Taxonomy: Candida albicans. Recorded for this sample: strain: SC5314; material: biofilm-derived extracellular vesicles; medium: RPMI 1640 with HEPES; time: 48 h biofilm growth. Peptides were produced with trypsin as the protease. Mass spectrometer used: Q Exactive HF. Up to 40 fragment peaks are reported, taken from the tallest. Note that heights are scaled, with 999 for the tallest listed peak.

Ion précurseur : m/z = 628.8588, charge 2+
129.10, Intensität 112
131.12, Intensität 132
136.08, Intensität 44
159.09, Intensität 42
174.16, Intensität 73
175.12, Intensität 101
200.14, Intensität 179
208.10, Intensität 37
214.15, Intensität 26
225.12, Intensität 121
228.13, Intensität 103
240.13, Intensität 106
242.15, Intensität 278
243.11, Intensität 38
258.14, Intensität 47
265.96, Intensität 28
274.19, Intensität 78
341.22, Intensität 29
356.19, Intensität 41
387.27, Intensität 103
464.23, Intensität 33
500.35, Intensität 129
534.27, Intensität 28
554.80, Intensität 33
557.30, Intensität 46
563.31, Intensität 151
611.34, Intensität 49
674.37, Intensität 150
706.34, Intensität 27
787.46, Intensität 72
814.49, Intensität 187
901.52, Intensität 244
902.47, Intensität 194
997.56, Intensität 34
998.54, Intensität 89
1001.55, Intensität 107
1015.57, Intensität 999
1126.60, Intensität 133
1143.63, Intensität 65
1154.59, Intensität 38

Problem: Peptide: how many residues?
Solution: The peptide is 10 residues long.

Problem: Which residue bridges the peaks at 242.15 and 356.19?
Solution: Difference 114.04, in line with asparagine (N) (residue mass 114.04).

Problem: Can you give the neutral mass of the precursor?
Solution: (m/z − 1.00728) × 2 = 1255.703 Da.

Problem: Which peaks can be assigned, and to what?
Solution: y1 = 175.12; y2 = 274.19; y3 = 387.27; y4 = 500.35; y6 = 814.49; y7 = 901.52; y8 = 1015.57; y9 = 1143.63; b2 = 242.15; b3 = 356.19; y8-H2O = 997.56; y8-NH3 = 998.54; y9-NH3 = 1126.60; y9-H2O^2 = 563.31; b2-NH3 = 225.12; a2 = 214.15; internal-QN = 243.11; imm. W = 159.09

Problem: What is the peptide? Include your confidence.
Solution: IQNSWQLLVR (99%)

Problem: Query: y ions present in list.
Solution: y1, y2, y3, y4, y6, y7, y8 and y9.

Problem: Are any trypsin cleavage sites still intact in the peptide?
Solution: Zero.

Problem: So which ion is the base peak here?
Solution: The identity of the m/z 1015.57 peak is y8: the last 8 residues (NSWQLLVR), charge 1+.